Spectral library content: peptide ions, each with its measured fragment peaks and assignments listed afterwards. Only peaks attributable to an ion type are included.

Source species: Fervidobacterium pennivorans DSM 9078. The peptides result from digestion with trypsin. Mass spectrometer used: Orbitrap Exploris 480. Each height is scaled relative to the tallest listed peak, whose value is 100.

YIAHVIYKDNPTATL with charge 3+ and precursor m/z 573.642
132.10	100	y1+
136.08	85	Imm-Y
209.10	42	int. AH
233.15	63	y2+
249.16	70	a2+
277.16	17	b2+
308.17	24	int. AHV
421.26	13	int. IAHV
485.25	33	b4+
556.32	22	a5+
584.32	27	b5+
697.41	24	b6+
699.87	16	b12-NH3++
860.47	17	b7+
1004.49	13	y9-H2O+
Probability: 99%